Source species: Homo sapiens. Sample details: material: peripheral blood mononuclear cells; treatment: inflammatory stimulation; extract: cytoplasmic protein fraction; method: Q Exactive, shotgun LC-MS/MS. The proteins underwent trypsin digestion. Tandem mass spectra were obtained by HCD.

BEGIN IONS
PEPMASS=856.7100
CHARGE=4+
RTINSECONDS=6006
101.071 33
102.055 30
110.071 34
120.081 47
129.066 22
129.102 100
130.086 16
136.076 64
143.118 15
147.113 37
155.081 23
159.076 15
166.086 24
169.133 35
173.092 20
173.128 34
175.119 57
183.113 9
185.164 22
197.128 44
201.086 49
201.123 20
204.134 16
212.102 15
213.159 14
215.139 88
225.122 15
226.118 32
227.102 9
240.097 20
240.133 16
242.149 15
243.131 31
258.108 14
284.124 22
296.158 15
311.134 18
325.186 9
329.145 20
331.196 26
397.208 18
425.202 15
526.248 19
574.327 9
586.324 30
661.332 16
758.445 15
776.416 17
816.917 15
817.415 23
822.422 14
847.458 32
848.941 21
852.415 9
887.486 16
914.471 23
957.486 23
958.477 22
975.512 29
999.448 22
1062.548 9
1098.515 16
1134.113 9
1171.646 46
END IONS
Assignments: 101.071 [immonium Q]; 102.055 [a1]; 129.102 [y1-H2O]; 130.086 [y1-NH3]; 147.113 [y1]; 183.113 [y5+++]; 204.134 [y2]; 215.139 [a2]; 225.122 [b2-H2O]; 243.131 [b2]; 284.124 [int. PGE]; 296.158 [b3-H2O]; 311.134 [int. AEQ-H2O]; 325.186 [int. PVQ]; 329.145 [int. AEQ]; 397.208 [int. LPGE]; 425.202 [b4-H2O]; 526.248 [int. PGELE]; 586.324 [y11++]; 776.416 [y7]; 847.458 [y8]; 848.941 [y16++]; 958.477 [y9-NH3]; 975.512 [y9]; 1171.646 [y11]
Peptide: ELAEQLGLSTGEKEKLPGELEPVQATQNKTGK at M+1 0.85
PTMs: none; Species: Homo sapiens; Precursor neutral mass: 3422.811 Da (M+1 peak); Residues the ladder does not order: E1-L2, A3-L16, P17-E21, P22-V23, T26-Q27, N28-T30